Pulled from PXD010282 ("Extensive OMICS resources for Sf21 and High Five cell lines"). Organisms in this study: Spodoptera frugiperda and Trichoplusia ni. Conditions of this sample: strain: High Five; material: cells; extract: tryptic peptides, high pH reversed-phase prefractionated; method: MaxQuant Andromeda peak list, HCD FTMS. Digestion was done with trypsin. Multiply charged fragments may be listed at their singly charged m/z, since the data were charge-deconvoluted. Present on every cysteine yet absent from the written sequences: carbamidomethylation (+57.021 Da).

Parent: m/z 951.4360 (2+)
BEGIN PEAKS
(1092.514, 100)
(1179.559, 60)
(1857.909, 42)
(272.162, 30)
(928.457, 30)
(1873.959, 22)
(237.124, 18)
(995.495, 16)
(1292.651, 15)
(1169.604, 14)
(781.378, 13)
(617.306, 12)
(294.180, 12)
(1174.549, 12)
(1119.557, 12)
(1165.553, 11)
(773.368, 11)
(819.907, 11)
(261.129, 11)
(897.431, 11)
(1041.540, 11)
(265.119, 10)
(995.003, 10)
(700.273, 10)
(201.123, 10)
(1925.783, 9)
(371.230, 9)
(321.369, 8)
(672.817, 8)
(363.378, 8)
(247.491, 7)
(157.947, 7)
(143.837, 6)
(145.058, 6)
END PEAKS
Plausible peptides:
* TYTDELSPVDSAN[Deamidated]DVFK [0.80]
Neutral mass: 1900.857 Da
Assigned peaks: 1092.51 y10 | 1179.56 y11 | 237.12 a2 | 1292.65 y12 | 781.38 y7 | 294.18 y2 | 265.12 b2